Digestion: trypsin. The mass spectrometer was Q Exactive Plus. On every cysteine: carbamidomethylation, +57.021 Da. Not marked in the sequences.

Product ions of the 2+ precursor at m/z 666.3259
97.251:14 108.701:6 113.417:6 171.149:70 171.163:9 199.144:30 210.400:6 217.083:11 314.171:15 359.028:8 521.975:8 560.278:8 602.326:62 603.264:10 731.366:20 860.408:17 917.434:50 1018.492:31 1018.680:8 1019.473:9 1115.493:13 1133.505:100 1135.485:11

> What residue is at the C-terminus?
That is arginine (R).

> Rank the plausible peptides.
VVDTGEEPQTTR [99%]

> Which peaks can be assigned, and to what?
171.149 → a2
199.144 → b2
217.083 → internal DT
314.171 → b3
602.326 → y5
731.366 → y6
860.408 → y7
917.434 → y8
1018.492 → y9
1115.493 → y10-H2O
1133.505 → y10

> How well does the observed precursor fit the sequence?
Error in ppm: +0.6 (calculated m/z 666.3255).

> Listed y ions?
y5, y6, y7, y8, y9 and y10.

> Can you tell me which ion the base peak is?
mz=1133.505; ion=y10; description=the last 10 residues (DTGEEPQTTR), charge 1+

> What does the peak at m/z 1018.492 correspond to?
Identity of m/z 1018.492: y9 - the last 9 residues (TGEEPQTTR), charge 1+.